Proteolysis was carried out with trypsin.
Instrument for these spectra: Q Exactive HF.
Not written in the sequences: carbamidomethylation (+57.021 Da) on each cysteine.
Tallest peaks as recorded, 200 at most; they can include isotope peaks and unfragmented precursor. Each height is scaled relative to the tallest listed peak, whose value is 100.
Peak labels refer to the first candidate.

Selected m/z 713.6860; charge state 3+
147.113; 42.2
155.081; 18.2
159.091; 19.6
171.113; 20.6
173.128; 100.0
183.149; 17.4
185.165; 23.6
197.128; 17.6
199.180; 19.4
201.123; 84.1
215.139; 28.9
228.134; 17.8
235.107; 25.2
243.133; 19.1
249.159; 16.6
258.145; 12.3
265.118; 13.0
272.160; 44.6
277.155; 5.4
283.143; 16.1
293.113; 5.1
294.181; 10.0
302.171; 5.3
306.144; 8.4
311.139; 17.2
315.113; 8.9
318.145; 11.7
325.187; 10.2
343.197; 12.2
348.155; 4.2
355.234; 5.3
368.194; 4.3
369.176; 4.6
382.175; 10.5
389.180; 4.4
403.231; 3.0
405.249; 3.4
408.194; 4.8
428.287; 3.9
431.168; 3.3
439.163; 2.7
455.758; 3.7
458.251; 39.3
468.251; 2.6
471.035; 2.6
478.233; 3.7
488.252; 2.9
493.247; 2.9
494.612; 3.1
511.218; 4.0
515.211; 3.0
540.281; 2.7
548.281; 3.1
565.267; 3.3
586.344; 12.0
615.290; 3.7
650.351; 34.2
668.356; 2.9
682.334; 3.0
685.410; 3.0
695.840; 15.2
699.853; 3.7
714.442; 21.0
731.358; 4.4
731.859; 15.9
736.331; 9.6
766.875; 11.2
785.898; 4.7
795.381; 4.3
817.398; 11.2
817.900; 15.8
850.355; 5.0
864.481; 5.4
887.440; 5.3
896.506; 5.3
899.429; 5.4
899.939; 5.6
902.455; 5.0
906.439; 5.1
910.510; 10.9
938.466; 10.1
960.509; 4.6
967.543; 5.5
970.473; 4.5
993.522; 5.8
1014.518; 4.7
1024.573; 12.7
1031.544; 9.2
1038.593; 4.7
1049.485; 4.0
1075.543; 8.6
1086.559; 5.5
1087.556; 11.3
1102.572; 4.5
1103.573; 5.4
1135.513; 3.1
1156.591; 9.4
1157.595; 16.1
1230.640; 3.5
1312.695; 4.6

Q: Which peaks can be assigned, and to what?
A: 458.251 [y3]; 586.344 [y4]; 685.410 [y5]; 960.509 [y8]; 1031.544 [y9]; 1102.572 [y10]; 1230.640 [y11]; 695.840 [y12^2]; 731.358 [y13^2]; 766.875 [y14^2]; 817.398 [y15^2]; 201.123 [b2]; 272.160 [b3]; 343.197 [b4]; 896.506 [y8-CH4SO]; 967.543 [y9-CH4SO]; 1014.518 [y9-NH3]; 325.187 [b4-H2O]; 488.252 [b5-H2O]; 173.128 [a2]; 306.144 [internal AAY]; 318.145 [internal M(ox)AV]; 431.168 [internal AACQ]; 159.091 [imm. W]; 817.900 [y15^2 iso1]; 1103.573 [y10 iso1]

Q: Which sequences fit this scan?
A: {"SLAAYTAACQAAGM(ox)AVKPWR": "99%"}

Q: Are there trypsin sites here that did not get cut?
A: No missed sites.

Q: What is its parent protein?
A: Fc gamma binding protein (FCGBP, A0AAA9SGY6), residues 2690 to 2709.